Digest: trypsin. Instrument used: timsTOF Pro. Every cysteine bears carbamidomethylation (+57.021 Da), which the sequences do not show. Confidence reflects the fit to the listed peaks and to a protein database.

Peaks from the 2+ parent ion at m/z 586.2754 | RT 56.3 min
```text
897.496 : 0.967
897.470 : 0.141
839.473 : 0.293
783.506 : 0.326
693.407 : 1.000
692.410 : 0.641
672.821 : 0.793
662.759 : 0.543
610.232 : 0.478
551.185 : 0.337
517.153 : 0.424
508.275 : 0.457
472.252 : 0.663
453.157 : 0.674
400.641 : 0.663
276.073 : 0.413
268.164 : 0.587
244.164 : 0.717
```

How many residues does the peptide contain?
It has 10 residues.

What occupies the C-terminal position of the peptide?
Lysine [K].

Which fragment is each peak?
y2 +PK at 244.164; y4 +TY at 508.275; y6 +AI at 692.410; y7 +F at 839.473; b5 at 551.185

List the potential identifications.
DCGFAITYPK
Match confidence: 99%
Runners-up: none

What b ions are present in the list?
b5.

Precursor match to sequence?
Referenced to the computed m/z of 586.2762, the error is -1.4 ppm.

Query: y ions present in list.
y2, y4, y6 and y7.

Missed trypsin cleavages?
No missed sites.